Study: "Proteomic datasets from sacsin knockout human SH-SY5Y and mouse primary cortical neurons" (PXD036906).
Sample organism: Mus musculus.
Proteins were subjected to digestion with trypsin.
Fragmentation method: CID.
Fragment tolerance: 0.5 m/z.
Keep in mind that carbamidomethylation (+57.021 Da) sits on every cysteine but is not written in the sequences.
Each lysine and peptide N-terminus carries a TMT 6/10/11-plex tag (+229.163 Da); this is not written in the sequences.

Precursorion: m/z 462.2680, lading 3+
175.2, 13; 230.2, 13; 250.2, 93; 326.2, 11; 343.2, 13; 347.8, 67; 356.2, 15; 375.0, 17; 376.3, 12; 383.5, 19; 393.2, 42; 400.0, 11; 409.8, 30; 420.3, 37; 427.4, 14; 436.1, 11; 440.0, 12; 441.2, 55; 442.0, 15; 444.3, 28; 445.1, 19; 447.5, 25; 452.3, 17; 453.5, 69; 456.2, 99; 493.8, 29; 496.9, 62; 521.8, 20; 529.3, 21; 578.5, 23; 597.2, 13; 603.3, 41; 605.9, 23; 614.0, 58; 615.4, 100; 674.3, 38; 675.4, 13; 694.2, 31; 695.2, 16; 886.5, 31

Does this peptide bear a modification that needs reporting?
No, there is none to report.

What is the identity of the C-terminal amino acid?
R, arginine.

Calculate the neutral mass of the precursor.
Taking the proton mass 1.00728 off the m/z and then multiplying by 3 gives 1383.782 Da.

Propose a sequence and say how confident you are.
  YPLAPDRAPR | firm

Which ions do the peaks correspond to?
175.2 -> y1 | 250.2 -> y4^2 | 326.2 -> y3-NH3 | 343.2 -> y3 | 356.2 -> y6^2 | 393.2 -> b1 | 456.2 -> p-H2O^3 | 496.9 -> y9^2 | 521.8 -> b7^2 | 603.3 -> b3 | 605.9 -> b9^2 | 674.3 -> b4 | 675.4 -> b4+i | 886.5 -> b6

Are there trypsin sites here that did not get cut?
Yes, 1: after R7.

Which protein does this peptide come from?
Interferon regulatory factor 2-binding protein 2 (Irf2bp2, E9Q1P8), residues 114 to 123.